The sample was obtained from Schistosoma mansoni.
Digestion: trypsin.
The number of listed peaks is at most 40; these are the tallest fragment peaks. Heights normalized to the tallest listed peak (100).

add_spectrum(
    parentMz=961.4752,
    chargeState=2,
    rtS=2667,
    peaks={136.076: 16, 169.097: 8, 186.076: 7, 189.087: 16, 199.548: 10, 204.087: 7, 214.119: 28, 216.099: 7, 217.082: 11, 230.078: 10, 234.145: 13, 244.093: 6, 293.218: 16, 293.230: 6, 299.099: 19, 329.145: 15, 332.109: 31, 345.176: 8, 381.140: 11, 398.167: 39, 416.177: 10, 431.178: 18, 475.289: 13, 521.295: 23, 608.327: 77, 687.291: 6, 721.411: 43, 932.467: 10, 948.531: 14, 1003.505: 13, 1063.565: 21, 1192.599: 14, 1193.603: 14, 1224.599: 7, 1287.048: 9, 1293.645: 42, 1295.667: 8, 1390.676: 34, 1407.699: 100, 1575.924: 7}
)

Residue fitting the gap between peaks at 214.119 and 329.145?
Peak-to-peak difference 115.026; matches aspartate (D), residue mass 115.027.

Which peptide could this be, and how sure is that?
VNDSVNTEDNIISSSSIK [98%]

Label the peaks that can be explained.
m/z 1407.699: y13
m/z 608.327: y6
m/z 721.411: y7
m/z 1293.645: y12
m/z 398.167: b4-H2O
m/z 1390.676: y13-NH3
m/z 214.119: b2
m/z 521.295: y5
m/z 1063.565: y10
m/z 329.145: b3
m/z 1193.603: y11 iso1
m/z 1192.599: y11
m/z 948.531: y9
m/z 416.177: b4
m/z 230.078: int. ND
m/z 216.099: int. NT

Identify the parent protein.
Similar to Serine-rich adhesin for platelets (A0A3Q0KQ10), residues 588 to 605.

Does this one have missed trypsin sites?
No.

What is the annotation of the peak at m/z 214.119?
The signal at m/z 214.119 corresponds to b2, namely the first 2 residues (VN), charge 1+.

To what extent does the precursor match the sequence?
m/z (calc) = 961.4711; error = +4.3 ppm.